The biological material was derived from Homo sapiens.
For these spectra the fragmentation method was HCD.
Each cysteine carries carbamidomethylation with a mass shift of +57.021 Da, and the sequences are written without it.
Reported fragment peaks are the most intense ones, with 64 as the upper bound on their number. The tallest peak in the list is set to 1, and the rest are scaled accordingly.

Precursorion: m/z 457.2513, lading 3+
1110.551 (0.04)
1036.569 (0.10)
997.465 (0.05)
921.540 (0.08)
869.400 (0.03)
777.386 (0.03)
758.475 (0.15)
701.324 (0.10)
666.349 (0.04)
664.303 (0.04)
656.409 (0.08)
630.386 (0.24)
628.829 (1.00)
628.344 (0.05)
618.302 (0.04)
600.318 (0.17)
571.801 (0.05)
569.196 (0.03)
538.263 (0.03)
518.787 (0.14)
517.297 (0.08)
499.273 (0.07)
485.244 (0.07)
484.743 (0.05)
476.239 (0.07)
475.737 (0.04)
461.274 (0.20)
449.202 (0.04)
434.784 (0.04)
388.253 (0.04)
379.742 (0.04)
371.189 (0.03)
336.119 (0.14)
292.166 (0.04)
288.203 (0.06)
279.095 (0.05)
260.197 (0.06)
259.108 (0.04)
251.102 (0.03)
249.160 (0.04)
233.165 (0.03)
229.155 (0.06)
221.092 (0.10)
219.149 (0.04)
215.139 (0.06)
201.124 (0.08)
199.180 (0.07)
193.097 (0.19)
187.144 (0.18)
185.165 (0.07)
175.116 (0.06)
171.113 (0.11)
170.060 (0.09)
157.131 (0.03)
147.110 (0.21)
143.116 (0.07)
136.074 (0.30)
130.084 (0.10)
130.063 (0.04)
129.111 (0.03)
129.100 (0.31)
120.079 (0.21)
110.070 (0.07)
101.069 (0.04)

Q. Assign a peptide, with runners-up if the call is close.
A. IGYDYKLEQIK
Probability correct: 0.99

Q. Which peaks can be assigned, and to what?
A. 147.110 (y1), 260.197 (y2), 388.253 (y3), 517.297 (y4), 630.386 (y5), 758.475 (y6), 379.742 (y6^2), 921.540 (y7), 461.274 (y7^2), 1036.569 (y8), 518.787 (y8^2), 600.318 (y9^2), 628.829 (y10^2), 171.113 (b2), 449.202 (b4), 1110.551 (b9), 130.084 (y1-NH3), 143.116 (a2), 193.097 (int. GY-CO), 221.092 (int. GY), 251.102 (int. YD-CO), 279.095 (int. YD), 292.166 (int. YK), 336.119 (int. GYD), 371.189 (int. LEQ), 101.069 (immonium Q), 136.074 (immonium Y)

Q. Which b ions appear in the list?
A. b2, b4 and b9.

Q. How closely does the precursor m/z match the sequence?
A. Error +2.3 ppm vs. calculated m/z 457.2502.

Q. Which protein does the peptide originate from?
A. Long-chain-fatty-acid--CoA ligase 4 (ACSL4, O60488), residues 402 to 412.

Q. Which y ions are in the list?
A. y1, y2, y3, y4, y5, y6, y7, y8, y9 and y10.